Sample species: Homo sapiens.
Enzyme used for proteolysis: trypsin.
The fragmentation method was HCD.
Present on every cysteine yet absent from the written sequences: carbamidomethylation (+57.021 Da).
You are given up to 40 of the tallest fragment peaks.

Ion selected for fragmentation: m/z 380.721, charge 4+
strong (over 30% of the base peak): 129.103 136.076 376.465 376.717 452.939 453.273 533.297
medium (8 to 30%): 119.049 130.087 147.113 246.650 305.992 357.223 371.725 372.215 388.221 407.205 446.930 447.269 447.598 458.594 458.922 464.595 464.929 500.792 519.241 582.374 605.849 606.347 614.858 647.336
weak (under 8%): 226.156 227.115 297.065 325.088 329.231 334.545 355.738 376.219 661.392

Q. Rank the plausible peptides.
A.
  YSRLPKKKENEK	99%

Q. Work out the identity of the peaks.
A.
- 129.103: y1-H2O
- 130.087: y1-NH3
- 136.076: Imm-Y
- 147.113: y1
- 334.545: b8(3+)
- 357.223: int SRL
- 376.219: precursor-H2O(4+)
- 376.465: precursor-NH3(4+)
- 376.717: precursor-NH3(4+) M+1
- 388.221: y6(2+)
- 407.205: b3
- 452.939: y11(3+)
- 453.273: y11(3+) M+1
- 458.594: b11(3+)
- 500.792: y8(2+)
- 519.241: y4
- 647.336: y5

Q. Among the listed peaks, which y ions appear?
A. y1, y4, y5, y6, y8 and y11.